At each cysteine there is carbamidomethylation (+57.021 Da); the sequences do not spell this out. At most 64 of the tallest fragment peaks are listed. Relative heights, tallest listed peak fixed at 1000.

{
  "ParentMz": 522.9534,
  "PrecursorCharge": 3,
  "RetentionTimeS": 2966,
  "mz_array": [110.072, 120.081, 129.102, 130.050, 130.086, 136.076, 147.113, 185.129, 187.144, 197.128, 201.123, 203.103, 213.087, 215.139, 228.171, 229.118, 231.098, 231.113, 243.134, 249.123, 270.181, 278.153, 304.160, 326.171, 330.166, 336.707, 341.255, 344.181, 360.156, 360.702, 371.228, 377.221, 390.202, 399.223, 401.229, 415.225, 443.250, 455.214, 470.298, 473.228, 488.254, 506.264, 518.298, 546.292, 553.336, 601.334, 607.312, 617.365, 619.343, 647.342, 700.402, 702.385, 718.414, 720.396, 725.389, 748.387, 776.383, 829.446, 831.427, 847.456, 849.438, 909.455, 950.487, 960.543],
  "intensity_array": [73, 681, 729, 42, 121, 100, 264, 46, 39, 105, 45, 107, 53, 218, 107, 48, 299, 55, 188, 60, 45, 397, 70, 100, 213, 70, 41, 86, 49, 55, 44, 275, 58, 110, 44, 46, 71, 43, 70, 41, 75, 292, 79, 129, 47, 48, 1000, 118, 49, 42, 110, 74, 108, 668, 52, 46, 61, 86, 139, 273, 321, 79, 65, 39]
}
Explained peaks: immonium F 120.081 | y1-H2O 129.102 | y1-NH3 130.086 | y1 147.113 | int LT-CO 187.144 | int LT-H2O 197.128 | int EV-CO 201.123 | int TE-CO 203.103 | int TE-H2O 213.087 | int LT 215.139 | b2 228.171 | int EV 229.118 | int TE 231.098 | int FT-H2O 231.113 | int LE 243.134 | int FT 249.123 | y2 278.153 | y5^2 304.160 | int TEL-H2O 326.171 | int TEV 330.166 | b3 341.255 | int TEL 344.181 | int EVM 360.156 | y6^2 360.702 | int KLE 371.228 | y3 377.221 | int LEF 390.202 | b7-H2O^2 415.225 | int LTEV 443.250 | b4 470.298 | int ELTE 473.228 | y4-H2O 488.254 | y4 506.264 | int KLEF 518.298 | y5 607.312 | b5 617.365 | b6-H2O 700.402 | y6-H2O 702.385 | b6 718.414 | y6 720.396 | y12-H2O^2 725.389 | b7-H2O 829.446 | y7-H2O 831.427 | b7 847.456 | y7 849.438 | y8 950.487 | b8 960.543
Possible peptides:
1. VKLEFTELTEVMK [very strong, 99%]
Molecular formula: C71H119N15O22S
Calculated monoisotopic mass: 1565.8375 Da
Mass error: +0.6 ppm
Intensity explained: 88%
Protein: Aspartate--tRNA(Asp/Asn) ligase (aspS, Q0KEG8)
Protein's organism: Cupriavidus necator
Precursor neutral mass: 1565.838 Da
Order taken from the database: V1-K2

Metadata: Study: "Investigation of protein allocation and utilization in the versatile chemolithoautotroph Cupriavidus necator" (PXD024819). Taxonomy: Cupriavidus necator H16. Experimental condition: strain: H16 (DSM 428); genome: GCA_000009285.2; material: whole cells; setting: chemostat steady state; medium: minimal medium, ammonium limitation (fructose carbon source); dilution rate: 0.20 per hour. Enzymatic digestion was performed using trypsin. The fragmentation method was HCD, and the measurements were made on Q Exactive HF.